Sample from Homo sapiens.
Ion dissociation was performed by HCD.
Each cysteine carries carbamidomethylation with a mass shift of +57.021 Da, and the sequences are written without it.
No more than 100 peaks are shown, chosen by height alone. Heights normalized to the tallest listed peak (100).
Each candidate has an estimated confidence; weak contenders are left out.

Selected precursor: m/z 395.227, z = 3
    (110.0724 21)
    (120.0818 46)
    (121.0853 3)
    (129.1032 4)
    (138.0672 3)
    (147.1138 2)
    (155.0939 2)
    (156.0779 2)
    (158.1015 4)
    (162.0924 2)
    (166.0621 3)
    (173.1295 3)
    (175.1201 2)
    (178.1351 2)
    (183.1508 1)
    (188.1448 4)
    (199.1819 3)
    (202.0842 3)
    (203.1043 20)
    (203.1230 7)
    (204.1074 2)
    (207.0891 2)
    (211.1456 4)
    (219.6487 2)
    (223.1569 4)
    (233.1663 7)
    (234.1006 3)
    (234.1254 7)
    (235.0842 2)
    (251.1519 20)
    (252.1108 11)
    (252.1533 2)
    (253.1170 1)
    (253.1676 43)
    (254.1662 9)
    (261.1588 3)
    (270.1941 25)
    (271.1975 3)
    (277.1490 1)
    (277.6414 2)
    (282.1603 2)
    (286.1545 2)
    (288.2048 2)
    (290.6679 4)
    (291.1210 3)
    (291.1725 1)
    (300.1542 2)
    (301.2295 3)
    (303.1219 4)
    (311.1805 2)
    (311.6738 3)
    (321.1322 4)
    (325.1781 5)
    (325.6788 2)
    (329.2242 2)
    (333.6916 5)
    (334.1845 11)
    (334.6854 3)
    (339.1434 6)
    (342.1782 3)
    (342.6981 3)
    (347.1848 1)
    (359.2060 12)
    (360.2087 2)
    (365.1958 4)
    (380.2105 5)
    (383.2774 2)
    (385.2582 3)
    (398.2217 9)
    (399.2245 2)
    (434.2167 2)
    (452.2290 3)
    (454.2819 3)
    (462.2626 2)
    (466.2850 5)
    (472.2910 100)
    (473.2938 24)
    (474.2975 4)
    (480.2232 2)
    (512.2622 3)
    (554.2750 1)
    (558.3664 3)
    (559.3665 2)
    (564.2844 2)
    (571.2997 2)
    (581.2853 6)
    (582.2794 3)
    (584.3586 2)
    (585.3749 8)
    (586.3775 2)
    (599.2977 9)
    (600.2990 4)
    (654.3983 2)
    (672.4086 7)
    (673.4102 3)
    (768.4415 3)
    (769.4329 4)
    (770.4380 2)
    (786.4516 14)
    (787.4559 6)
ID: FLHNSILRPS
Confidence: almost certain
Modified residues: none
Molecular formula: C54H86N16O14
Monoisotopic mass: 1182.6509 Da
Intensity explained: 68%
Bonds covered: 7 of 9
Protein's organism: Homo sapiens
Measured neutral mass: 1182.659 Da
Order taken from the database: F1-L2, P9-S10
Peak identities: immonium H at 110.0724; immonium F at 120.0818; immonium F iso1 at 121.0853; internal NS at 202.0842; y2 at 203.1043; y2 iso1 at 204.1074; internal LH-CO at 223.1569; a2 at 233.1663; internal LH at 251.1519; internal HN at 252.1108; internal LH iso1 at 252.1533; internal HN iso1 at 253.1170; b2 at 261.1588; internal LR at 270.1941; internal LR iso1 at 271.1975; b5²⁺ at 300.1542; internal HNS-H2O at 321.1322; internal HNS at 339.1434; y3-NH3 at 342.1782; y3 at 359.2060; y3 iso1 at 360.2087; internal LHN at 365.1958; b3-H2O at 380.2105; internal ILR at 383.2774; b3 at 398.2217; b3 iso1 at 399.2245; internal LHNS at 452.2290; y4-H2O at 454.2819; y8²⁺ at 462.2626; y4 at 472.2910; y4 iso1 at 473.2938; y4 iso2 at 474.2975; b4 at 512.2622; a5 at 571.2997; b5-H2O at 581.2853; y5 at 585.3749; y5 iso1 at 586.3775; b5 at 599.2977; b5 iso1 at 600.2990; y6-H2O at 654.3983; y6 at 672.4086; y6 iso1 at 673.4102; y7-H2O at 768.4415; y7-NH3 at 769.4329; y7-NH3 iso1 at 770.4380; y7 at 786.4516; y7 iso1 at 787.4559